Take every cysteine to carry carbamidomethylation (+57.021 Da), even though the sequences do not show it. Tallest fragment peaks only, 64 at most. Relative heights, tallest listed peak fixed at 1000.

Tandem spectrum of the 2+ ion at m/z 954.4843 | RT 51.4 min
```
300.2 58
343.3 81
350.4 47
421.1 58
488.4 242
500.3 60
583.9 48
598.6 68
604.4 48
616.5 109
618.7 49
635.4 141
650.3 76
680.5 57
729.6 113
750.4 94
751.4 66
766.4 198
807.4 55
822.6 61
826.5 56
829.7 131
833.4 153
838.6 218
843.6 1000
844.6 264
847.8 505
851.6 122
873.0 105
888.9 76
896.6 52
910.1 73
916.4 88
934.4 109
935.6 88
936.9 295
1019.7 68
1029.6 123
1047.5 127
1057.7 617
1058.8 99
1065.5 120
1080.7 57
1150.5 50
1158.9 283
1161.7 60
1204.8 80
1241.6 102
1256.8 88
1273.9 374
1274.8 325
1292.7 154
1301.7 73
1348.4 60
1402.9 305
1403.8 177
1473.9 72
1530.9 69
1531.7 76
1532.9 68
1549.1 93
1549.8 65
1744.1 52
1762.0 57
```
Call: VDYGAEDTTINLQELVK - almost certain
Modifications: none
Error: +0.9 ppm
Cleavages seen: 13 of 16
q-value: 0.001
Protein's organism: Acanthamoeba castellanii
Precursor neutral mass: 1906.954 Da
Labelled peaks:
```
300.2 58 <?>
343.3 81 <?>
350.4 47 <a3>
421.1 58 <?>
488.4 242 <y4>
500.3 60 <?>
583.9 48 <?>
598.6 68 <y5-H2O>
604.4 48 <?>
616.5 109 <y5>
618.7 49 <?>
635.4 141 <b6>
650.3 76 <?>
680.5 57 <?>
729.6 113 <y6>
750.4 94 <b7>
751.4 66 <?>
766.4 198 <?>
807.4 55 <?>
822.6 61 <?>
826.5 56 <y7-NH3>
829.7 131 <?>
833.4 153 <b8-H2O>
838.6 218 <y15-H2O^2>
843.6 1000 <y7>
844.6 264 <y7 isotope>
847.8 505 <y15^2>
851.6 122 <b8>
873.0 105 <?>
888.9 76 <?>
896.6 52 <?>
910.1 73 <?>
916.4 88 <?>
934.4 109 <b9-H2O>
935.6 88 <?>
936.9 295 <?>
1019.7 68 <?>
1029.6 123 <?>
1047.5 127 <b10-H2O>
1057.7 617 <y9>
1058.8 99 <y9 isotope>
1065.5 120 <b10>
1080.7 57 <?>
1150.5 50 <?>
1158.9 283 <y10>
1161.7 60 <b11-H2O>
1204.8 80 <?>
1241.6 102 <?>
1256.8 88 <y11-NH3>
1273.9 374 <y11>
1274.8 325 <y11 isotope>
1292.7 154 <b12>
1301.7 73 <?>
1348.4 60 <?>
1402.9 305 <y12>
1403.8 177 <y12 isotope>
1473.9 72 <y13>
1530.9 69 <y14>
1531.7 76 <b14-H2O>
1532.9 68 <?>
1549.1 93 <?>
1549.8 65 <b14>
1744.1 52 <b16-H2O>
1762.0 57 <b16>
```

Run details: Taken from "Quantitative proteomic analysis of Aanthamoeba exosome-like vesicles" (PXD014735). Sample organism: Acanthamoeba castellanii. The study characterises extracellular vesicles released by the free-living amoeba Acanthamoeba castellanii and tests their effects on host cells. Vesicles purified from culture supernatant were profiled by label-free LC-MS/MS proteomics in a single run. Sample conditions: strain: ATCC 30010; material: extracellular vesicles from culture supernatant; medium: PYG medium (proteose peptone yeast extract glucose); extract: exosome-like vesicle protein, trypsin digest, desalted. Cleaved with trypsin. The instrument in this experiment was LTQ Orbitrap; ions were fragmented by CID. MS2 resolution: low (0.5 m/z tolerance).